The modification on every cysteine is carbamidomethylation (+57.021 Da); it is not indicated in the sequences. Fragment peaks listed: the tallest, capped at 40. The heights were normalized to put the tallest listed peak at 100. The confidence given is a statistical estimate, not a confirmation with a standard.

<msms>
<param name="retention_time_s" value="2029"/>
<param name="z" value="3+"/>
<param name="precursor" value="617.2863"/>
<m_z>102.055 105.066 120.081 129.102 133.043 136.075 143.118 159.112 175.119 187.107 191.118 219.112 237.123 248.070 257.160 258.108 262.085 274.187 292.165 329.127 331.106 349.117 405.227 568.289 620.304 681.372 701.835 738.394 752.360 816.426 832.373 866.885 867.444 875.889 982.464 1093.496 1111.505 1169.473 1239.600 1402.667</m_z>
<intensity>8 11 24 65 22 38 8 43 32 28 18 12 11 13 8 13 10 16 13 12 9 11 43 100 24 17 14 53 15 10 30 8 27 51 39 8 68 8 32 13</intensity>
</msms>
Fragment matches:
102.055 Imm-E
133.043 Imm-C(cam)
136.075 Imm-Y
159.112 a2+
175.119 y1+
187.107 b2+
248.070 int. SC
257.160 y2-NH3+
262.085 int. CT
274.187 y2+
292.165 int. YK
329.127 b3-H2O+
331.106 int. SCT-H2O
349.117 int. SCT
405.227 y3+
568.289 y4+
620.304 y10++
681.372 y5+
701.835 y11++
738.394 y6+
752.360 y12++
832.373 y13++
866.885 y14-H2O++
867.444 y7+
875.889 y14++
982.464 y8+
1093.496 y9-H2O+
1111.505 y9+
1169.473 b10+
1239.600 y10+
1402.667 y11+
Interpretation: VSCTYKEDEGLYMVR (high)
Calculated monoisotopic mass: 1848.8386 Da
Error: -0.8 ppm
Matched intensity: 82%
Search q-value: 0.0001
Protein's organism: Homo sapiens
Neutral mass: 1848.837 Da

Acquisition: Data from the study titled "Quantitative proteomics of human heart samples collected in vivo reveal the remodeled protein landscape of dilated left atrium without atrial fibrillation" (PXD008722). The sample under study is from Homo sapiens. Sample conditions: material: right atrium biopsy; clinical group: mitral valve regurgitation; fraction: 3. Cleavage enzyme: trypsin. For these measurements the instrument was Q Exactive and fragmentation was done by HCD.